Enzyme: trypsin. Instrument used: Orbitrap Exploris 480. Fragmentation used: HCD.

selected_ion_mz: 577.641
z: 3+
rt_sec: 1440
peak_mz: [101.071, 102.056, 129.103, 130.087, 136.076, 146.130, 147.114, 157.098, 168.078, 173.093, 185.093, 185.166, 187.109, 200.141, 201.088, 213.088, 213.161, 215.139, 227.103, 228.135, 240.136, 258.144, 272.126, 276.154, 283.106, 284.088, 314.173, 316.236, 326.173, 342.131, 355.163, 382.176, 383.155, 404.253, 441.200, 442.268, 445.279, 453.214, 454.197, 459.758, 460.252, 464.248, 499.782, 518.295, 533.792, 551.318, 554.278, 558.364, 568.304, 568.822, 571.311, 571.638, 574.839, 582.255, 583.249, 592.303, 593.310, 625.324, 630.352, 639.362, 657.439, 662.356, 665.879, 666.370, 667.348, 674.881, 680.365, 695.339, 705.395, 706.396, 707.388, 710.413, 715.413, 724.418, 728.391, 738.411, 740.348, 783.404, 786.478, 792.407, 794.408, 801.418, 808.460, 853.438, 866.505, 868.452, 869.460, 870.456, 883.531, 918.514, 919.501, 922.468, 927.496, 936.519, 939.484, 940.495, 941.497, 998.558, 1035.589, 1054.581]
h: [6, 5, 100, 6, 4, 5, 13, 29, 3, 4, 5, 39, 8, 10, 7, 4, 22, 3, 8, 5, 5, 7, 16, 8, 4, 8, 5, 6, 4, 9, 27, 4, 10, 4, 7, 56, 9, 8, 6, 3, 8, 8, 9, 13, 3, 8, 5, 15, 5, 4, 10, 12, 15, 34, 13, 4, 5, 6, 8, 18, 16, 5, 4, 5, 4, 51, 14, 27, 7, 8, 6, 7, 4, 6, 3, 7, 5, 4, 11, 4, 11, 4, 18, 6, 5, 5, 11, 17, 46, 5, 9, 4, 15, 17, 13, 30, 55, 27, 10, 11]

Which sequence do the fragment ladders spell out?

Taking the precursor at m/z 577.641 with its charge of 3+, we get a neutral mass of 1729.901 Da.

y ladder as read from the C-terminus, with water plus a proton (19.018) as the base:
y1 147.114: +128.096 = K
y2 276.154: +129.040 = E
y3 404.253: +128.099 = K
y4 551.318: +147.065 = F
y5 680.365: +129.047 = E
y6 808.460: +128.095 = K
y7 936.519: +128.059 = Q
y8 1035.589: +99.070 = V
MH+ - last y ion: 695.32 = an unread stretch

b series from the N-terminal end, starting value H+ (1.007):
b? 284.088: +283.081 = an unread stretch
b? 383.155: +99.067 = V
b? 454.197: +71.042 = A

The complement of y 1035.589 lies 242.13 from b 454.197: possibly E + L/I, or K + N (order not shown)

From these steps alone: {283.081}VA{242.13}VQKEFKEK.

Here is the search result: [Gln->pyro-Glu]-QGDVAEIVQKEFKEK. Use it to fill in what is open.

283.081 = [Gln->pyro-Glu]-QGD (calculated 283.080)
242.13 = EI (calculated 242.127)
Calculated mass 1729.889 Da; observed 1729.901 Da.

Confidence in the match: 99%
Fragment ions: 101.071 -> imm Q; 102.056 -> imm E; 129.103 -> y1-H2O; 130.087 -> y1-NH3; 147.114 -> y1; 258.144 -> y2-H2O; 272.126 -> internal-GDV; 276.154 -> y2; 284.088 -> b3; 314.173 -> internal-AEI; 355.163 -> a4; 383.155 -> b4; 404.253 -> y3; 454.197 -> b5; 459.758 -> y7-H2O^2; 460.252 -> y7-NH3^2; 518.295 -> y8^2; 551.318 -> y4; 571.638 -> precursor-H2O^3; 574.839 -> y9^2; 630.352 -> y10-H2O^2; 639.362 -> y10^2; 662.356 -> y5-H2O; 665.879 -> y11-H2O^2; 666.370 -> y11-NH3^2; 674.881 -> y11^2; 680.365 -> y5; 715.413 -> y12-H2O^2; 724.418 -> y12^2; 728.391 -> b13^2; 808.460 -> y6; 918.514 -> y7-H2O; 919.501 -> y7-NH3; 936.519 -> y7; 1035.589 -> y8